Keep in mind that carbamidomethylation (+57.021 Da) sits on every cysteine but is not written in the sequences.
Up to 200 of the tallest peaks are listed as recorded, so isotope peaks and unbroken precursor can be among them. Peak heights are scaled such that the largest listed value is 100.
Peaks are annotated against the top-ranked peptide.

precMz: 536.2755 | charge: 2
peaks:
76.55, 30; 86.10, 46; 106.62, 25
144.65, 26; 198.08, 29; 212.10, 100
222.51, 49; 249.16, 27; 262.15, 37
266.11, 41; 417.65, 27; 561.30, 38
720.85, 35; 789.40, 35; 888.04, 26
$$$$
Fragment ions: 262.15 -> y2 +SR; 561.30 -> y5 +VAE; 789.40 -> y7 +LD; 212.10 -> b2 +NP; 266.11 -> b3-NH3; 86.10 -> L/I immonium
Call: NPALDVAESR (90%)
Modified residues: none
Mass error: +0.8 ppm
Cleavages seen: 4 of 9
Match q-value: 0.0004
Protein match: Amine oxidase (SMACR_08598, A0A8S8ZVK4)
Observed mass: 1070.536 Da
Residues whose order the peaks leave open: N1-P2, L4-D5, V6-E8, S9-R10

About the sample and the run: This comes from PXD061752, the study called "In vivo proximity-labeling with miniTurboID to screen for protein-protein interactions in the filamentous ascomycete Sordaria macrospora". The analysed material came from Sordaria macrospora. Proximity labeling (BioID) with a smaller miniTurboID biotin ligase was tested in the filamentous fungus Sordaria macrospora, using the STRIPAK interactor SCI1 as bait. Strains expressing SCI1-TurboID, SCI1-miniTurboID (complementing a sci1 deletion) or free TurboID (control) were grown in three biological replicates, and biotinylated proteins were enriched and identified by label-free LC-MS. The sample: material: mycelium, biotin affinity-enriched proteins; medium: Biomalt maize medium. The digesting enzyme was trypsin. Spectra were acquired on Q Exactive HF. These are deconvoluted peaks, so an ion of higher charge, the precursor included, can appear at its 1+ m/z.